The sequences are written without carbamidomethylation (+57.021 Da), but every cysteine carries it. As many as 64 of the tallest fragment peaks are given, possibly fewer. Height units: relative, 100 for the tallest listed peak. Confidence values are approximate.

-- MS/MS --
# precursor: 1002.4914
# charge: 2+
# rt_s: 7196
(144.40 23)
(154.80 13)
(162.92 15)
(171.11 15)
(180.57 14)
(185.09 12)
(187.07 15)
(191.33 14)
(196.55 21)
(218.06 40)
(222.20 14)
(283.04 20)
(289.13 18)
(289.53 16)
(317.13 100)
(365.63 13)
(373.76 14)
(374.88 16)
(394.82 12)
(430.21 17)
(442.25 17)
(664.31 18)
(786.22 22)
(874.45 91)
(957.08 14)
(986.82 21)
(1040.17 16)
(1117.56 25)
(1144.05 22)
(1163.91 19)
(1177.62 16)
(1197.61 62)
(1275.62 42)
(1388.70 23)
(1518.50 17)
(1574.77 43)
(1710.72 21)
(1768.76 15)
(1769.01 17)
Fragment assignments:
664.31  y6
874.45  y8 +PI
1117.56  y10 +GW
1275.62  y12 +GT
1388.70  y13 +I
1574.77  y15 +GE
218.06  b2 +CG
317.13  b3 +V
430.21  b4 +I
289.13  a3
171.11  int. IG
Hits: {"CGVIGEIGTGWPITESEAK": "fairly high"}
Mods: only the fixed ones | Backbone bonds with an ion: 8 of 18 | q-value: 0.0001 | Source protein: N-acetyltaurine hydrolase (PTER, A0A671VWX0) | Protein positions: 164-182 | Protein's organism: Sparus aurata | Precursor neutral mass: 2002.968 Da | Residues the ladder does not order: C1-G2, G5-E6, G8-T9, G10-W11, P12-I13, T14-K19

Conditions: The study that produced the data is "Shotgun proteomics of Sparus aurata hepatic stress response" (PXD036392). Organism of origin: Sparus aurata. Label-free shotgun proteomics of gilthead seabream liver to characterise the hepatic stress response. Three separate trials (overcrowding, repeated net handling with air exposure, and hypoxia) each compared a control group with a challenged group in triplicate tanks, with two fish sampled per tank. Proteins were proteolysed with trypsin. Instrument: Q Exactive.